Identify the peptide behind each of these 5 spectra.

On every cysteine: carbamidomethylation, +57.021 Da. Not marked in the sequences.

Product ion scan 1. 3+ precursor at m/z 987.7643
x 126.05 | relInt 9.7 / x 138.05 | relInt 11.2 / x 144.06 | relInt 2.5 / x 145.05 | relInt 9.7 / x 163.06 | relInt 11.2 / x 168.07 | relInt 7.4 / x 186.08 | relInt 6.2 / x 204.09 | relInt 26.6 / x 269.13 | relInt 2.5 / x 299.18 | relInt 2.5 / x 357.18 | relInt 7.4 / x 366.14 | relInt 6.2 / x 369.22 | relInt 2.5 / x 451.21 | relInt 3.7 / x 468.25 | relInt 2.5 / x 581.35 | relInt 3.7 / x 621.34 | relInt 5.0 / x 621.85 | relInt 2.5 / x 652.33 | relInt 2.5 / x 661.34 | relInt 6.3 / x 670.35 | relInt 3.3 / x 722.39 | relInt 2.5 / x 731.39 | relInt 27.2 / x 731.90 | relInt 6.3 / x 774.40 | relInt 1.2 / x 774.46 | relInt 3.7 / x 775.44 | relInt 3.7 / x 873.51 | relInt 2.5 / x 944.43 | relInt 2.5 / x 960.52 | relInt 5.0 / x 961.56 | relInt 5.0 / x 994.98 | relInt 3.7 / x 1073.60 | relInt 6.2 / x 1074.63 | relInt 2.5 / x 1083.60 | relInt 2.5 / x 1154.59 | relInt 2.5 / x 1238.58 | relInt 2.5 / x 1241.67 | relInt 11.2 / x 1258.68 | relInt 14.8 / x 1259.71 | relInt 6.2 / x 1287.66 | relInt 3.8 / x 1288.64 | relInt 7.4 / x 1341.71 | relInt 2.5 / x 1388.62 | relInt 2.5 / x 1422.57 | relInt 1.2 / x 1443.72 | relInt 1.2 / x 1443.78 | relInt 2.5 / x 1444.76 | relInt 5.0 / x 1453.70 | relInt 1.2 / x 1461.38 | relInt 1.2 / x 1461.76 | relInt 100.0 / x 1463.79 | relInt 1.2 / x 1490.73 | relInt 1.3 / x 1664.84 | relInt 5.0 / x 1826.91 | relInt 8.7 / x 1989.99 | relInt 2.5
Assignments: 1461.76 = Y1, 731.39 = Y1++, 204.09 = HexNAc, 1258.68 = Y0, 138.05 = HexNAc fragment, 1826.91 = Y3, 168.07 = HexNAc-2H2O, 661.34 = y5, 186.08 = HexNAc-H2O, 366.14 = HexHexNAc, 1073.60 = y9, 960.52 = y8, 1664.84 = Y2, 994.98 = Y4++, 144.06 = HexNAc fragment, 299.18 = b3, 468.25 = b5-NH3, 873.51 = y7
Plausible peptides:
- AN(HexNAc2Hex8)LSVIYSHVR, good, 90%
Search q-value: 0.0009
Neutral mass: 2960.271 Da

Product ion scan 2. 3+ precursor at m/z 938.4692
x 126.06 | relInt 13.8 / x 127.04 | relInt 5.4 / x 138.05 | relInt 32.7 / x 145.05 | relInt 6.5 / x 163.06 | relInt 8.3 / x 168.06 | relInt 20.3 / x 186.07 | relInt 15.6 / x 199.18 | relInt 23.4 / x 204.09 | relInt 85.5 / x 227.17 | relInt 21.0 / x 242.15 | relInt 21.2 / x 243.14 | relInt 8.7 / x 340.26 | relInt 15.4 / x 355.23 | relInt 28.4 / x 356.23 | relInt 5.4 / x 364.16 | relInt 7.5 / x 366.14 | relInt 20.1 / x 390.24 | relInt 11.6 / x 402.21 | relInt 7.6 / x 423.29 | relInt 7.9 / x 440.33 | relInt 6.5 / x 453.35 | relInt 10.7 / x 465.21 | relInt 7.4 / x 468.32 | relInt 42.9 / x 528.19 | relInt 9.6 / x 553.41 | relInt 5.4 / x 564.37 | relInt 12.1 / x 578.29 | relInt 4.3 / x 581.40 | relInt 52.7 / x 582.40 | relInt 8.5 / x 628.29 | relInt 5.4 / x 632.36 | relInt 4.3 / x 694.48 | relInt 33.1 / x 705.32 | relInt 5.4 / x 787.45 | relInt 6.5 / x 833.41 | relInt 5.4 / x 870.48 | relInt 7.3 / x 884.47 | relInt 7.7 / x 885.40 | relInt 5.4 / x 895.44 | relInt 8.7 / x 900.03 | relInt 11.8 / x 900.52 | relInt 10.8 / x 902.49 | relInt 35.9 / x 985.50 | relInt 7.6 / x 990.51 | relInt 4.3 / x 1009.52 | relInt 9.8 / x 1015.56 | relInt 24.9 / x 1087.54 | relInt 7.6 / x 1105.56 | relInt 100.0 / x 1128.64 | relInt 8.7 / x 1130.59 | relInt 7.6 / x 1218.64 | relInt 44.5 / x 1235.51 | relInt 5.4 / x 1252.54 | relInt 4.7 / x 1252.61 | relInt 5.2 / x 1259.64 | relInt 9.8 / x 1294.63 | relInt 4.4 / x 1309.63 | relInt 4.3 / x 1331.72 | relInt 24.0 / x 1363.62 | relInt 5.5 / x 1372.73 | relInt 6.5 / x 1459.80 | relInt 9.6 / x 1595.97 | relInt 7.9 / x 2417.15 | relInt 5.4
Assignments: 204.09 = HexNAc, 581.40 = b5, 468.32 = b4, 902.49 = y8, 694.48 = b6, 138.05 = HexNAc fragment, 355.23 = ILQ internal, 1015.56 = y9, 199.18 = a2, 242.15 = LQ internal, 227.17 = b2, 168.06 = HexNAc-2H2O, 366.14 = HexHexNAc, 186.07 = HexNAc-H2O, 340.26 = b3, 564.37 = b5-NH3, 900.03 = Y1++, 528.19 = Hex2HexNAc, 1128.64 = y10, 1595.97 = Y0, 884.47 = y8-H2O, 364.16 = y3, 465.21 = y4, 553.41 = a5, 578.29 = y5
Plausible peptides:
- IILQILPLN(HexNAc2Hex5)LTCGK picked at isotope +1, good, 90%
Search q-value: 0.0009
Neutral mass: 2812.386 Da (M+1 peak)

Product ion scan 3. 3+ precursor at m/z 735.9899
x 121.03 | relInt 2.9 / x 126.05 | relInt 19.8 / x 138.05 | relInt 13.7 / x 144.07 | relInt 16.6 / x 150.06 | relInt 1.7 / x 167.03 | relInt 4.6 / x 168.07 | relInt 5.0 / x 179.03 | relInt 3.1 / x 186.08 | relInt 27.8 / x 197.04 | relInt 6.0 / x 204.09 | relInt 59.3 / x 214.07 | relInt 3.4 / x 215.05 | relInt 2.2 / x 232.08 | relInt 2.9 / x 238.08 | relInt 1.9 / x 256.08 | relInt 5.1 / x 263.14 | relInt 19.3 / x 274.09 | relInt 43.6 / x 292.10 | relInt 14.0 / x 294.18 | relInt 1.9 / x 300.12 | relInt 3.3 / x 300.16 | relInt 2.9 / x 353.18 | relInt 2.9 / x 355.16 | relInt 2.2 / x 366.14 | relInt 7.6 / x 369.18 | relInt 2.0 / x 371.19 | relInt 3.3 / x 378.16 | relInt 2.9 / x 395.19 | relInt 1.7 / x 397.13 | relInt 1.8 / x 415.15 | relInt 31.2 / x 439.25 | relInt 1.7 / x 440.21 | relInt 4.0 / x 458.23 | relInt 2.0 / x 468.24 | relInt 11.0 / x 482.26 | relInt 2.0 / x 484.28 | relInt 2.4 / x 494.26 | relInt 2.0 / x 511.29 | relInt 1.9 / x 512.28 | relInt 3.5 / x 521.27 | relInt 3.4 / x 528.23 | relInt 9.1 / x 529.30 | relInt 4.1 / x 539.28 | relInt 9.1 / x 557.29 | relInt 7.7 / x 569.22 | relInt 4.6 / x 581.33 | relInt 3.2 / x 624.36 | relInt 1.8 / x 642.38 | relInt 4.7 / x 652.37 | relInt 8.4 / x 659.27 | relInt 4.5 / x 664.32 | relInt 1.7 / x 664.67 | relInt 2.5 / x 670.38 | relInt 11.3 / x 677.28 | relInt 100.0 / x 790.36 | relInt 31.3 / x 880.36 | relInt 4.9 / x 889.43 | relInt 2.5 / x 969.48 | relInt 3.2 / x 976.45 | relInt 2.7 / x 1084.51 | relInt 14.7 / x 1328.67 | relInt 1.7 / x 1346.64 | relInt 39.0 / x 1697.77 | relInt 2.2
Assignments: 677.28 = y6, 204.09 = HexNAc, 274.09 = NeuAc-H2O, 1346.64 = Y0, 790.36 = y7, 415.15 = PSDD internal, 186.08 = HexNAc-H2O, 263.14 = y2, 144.07 = HexNAc fragment, 1084.51 = b11, 292.10 = NeuAc, 138.05 = HexNAc fragment, 670.38 = b7, 539.28 = b6-H2O, 652.37 = b7-H2O, 557.29 = b6, 366.14 = HexHexNAc, 168.07 = HexNAc-2H2O, 642.38 = a7, 659.27 = y6-H2O, 529.30 = a6, 440.21 = b5-H2O, 300.12 = PSD internal, 371.19 = b4, 969.48 = b10, 353.18 = b4-H2O, 300.16 = b3, 378.16 = y3, 976.45 = y9, 889.43 = y8, 458.23 = b5
Plausible peptides:
- EGLASVLPSDDPF and O-linked sugar of composition HexNAc2Hex1NeuAc1 (+859.307 Da), position not fixed by the fragments, good, 90%
Neutral mass: 2204.948 Da

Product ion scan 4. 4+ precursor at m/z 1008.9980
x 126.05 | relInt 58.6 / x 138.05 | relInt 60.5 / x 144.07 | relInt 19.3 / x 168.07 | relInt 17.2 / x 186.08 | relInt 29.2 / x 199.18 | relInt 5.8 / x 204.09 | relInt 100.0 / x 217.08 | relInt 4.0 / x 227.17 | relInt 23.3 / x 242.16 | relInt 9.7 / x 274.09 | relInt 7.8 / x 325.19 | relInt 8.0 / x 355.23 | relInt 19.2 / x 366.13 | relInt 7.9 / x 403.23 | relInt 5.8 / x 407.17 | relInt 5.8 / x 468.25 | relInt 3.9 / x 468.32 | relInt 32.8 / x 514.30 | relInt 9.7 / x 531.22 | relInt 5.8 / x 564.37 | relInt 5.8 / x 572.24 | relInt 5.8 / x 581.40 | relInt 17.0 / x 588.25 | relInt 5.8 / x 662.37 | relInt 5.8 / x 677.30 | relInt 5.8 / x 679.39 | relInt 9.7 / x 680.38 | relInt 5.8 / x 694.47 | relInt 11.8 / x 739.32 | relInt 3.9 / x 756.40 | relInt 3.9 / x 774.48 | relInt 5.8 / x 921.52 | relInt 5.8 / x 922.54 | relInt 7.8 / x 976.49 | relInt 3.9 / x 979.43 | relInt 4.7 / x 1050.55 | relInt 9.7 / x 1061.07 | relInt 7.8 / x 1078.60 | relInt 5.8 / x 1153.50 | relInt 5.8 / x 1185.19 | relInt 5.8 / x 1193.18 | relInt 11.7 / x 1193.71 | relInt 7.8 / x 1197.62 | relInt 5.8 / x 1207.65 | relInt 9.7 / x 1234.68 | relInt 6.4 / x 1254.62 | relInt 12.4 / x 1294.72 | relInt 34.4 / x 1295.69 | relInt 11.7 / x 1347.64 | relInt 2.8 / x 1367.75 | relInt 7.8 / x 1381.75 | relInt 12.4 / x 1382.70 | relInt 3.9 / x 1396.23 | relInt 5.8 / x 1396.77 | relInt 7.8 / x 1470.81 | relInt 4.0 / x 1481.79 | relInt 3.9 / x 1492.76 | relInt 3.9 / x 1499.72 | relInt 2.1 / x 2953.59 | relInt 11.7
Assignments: 204.09 = HexNAc, 138.05 = HexNAc fragment, 1294.72 = Y1++, 468.32 = b4, 186.08 = HexNAc-H2O, 227.17 = b2, 144.07 = HexNAc fragment, 355.23 = ILQ internal, 168.07 = HexNAc-2H2O, 581.40 = b5, 1254.62 = y10, 694.47 = b6, 1193.18 = Y0++, 2953.59 = Y3, 679.39 = y5, 366.13 = HexHexNAc, 1367.75 = Y1+Fuc++, 199.18 = a2, 403.23 = y3, 564.37 = b5-NH3, 976.49 = y8-NH3
Plausible peptides:
- IILQILPLN(HexNAc5Hex3Fuc1)LTCGKEYLEVR, good, 90%
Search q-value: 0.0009
Neutral mass: 4031.963 Da

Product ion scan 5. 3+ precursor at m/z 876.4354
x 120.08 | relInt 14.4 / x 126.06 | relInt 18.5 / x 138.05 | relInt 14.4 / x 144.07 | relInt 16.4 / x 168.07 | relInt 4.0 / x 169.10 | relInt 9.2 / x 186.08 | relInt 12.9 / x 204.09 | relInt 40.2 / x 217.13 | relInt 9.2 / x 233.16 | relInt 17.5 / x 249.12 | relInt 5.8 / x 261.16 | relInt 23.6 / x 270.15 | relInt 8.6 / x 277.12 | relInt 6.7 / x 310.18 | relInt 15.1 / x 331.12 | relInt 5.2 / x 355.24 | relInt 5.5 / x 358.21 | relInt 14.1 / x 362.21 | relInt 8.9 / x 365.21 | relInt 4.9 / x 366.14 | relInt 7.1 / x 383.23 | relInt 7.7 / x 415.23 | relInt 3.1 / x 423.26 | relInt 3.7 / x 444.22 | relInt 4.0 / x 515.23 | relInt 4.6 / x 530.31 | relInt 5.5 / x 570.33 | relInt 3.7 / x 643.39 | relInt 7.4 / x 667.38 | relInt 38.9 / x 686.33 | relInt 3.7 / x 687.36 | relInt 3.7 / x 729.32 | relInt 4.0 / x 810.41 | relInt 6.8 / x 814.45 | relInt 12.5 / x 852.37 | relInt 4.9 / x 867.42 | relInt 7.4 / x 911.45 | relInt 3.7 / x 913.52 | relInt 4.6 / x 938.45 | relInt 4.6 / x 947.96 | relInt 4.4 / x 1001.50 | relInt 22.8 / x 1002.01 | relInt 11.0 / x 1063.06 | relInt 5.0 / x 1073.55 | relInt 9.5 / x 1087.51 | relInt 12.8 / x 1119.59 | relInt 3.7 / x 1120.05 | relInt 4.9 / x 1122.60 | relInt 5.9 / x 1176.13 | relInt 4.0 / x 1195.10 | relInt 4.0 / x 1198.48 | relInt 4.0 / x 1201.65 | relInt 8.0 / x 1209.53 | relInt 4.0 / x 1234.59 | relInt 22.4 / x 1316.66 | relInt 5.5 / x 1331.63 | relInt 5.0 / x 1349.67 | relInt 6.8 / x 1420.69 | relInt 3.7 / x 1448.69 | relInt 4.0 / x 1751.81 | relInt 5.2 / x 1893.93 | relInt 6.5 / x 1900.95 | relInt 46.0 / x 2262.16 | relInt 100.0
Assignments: 2262.16 = Y0, 1900.95 = y16, 204.09 = HexNAc, 667.38 = y5, 261.16 = b2, 1001.50 = y17++, 233.16 = a2, 144.07 = HexNAc fragment, 310.18 = y2, 120.08 = F immonium, 138.05 = HexNAc fragment, 358.21 = PFI internal, 186.08 = HexNAc-H2O, 814.45 = y6, 1073.55 = y8, 169.10 = PA internal, 362.21 = b3, 1201.65 = y9, 383.23 = LTPA internal, 643.39 = b6, 366.14 = HexHexNAc, 810.41 = y13++, 1316.66 = y10, 1331.63 = b12-H2O, 913.52 = y7, 168.07 = HexNAc-2H2O, 1448.69 = b13, 423.26 = y3, 570.33 = y4, 911.45 = b16-H2O++
Plausible peptides:
- FLTPAITSDDKCVFPFIYK, carrying O-linked sugar of composition HexNAc1Hex1 (+365.132 Da) at an undetermined site, good, 90%
Neutral mass: 2626.284 Da

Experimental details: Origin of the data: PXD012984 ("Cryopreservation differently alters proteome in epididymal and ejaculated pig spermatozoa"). Species of origin: Sus scrofa domesticus. The study compares the proteome of fresh and frozen-thawed boar spermatozoa taken from the cauda epididymis and from the ejaculate of the same boars, which differ in how well they survive freezing. Four sperm sources (fresh and frozen-thawed, epididymal and ejaculated) were quantified by SWATH with three technical replicates each. Recorded for this sample: material: spermatozoa. The peptides result from digestion with trypsin. Instrument for these spectra: TripleTOF 5600.